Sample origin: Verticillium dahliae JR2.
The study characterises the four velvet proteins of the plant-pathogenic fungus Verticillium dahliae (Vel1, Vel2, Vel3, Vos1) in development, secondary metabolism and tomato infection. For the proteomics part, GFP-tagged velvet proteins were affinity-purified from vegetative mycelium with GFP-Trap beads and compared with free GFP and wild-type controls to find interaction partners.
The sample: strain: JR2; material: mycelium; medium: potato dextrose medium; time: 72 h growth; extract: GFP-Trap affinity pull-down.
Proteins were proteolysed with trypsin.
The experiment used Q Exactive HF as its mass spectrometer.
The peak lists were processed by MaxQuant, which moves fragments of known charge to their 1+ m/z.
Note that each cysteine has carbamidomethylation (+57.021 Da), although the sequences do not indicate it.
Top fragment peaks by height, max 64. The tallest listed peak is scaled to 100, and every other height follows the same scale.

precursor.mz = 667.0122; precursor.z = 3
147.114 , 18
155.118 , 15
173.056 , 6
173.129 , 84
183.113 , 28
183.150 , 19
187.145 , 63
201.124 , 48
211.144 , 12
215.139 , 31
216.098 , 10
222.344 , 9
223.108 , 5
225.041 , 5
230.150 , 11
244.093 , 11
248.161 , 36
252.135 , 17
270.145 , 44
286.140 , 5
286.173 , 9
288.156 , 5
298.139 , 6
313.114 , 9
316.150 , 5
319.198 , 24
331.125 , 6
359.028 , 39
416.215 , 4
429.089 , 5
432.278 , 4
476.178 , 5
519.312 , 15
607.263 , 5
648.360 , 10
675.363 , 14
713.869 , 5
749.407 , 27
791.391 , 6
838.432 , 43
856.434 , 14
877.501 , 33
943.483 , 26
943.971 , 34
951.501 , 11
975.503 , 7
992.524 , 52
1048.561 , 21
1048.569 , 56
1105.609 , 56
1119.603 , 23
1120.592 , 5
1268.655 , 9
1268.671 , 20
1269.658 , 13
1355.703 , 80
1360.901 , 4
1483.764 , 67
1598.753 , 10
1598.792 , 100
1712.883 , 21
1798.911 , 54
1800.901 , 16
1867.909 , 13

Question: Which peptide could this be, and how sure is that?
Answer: LSSLDGASYLDKTESLATK (confident, 99%)

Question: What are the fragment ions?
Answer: y1 = 147.114; y2 = 248.161; y3 = 319.198; y4 = 432.278; y5 = 519.312; y6 = 648.360; y7 = 749.407; y8 = 877.501; y9 = 992.524; y10 = 1105.609; y11 = 1268.671; y12 = 1355.703; y13(2+) = 713.869; y14 = 1483.764; y15 = 1598.792; y16(2+) = 856.434; y17 = 1798.911; y18(2+) = 943.483; b2 = 201.124; b3 = 288.156; y2-18 = 230.150; y9-17 = 975.503; y15-17(2+) = 791.391; y18-18 = 1867.909; b2-18 = 183.113; b3-18 = 270.145; a2 = 173.129; internal DG = 173.056; internal GAS = 216.098; internal DGA = 244.093; internal LDG = 286.140; internal SLD-18 = 298.139; internal SLD = 316.150; internal DGAS = 331.125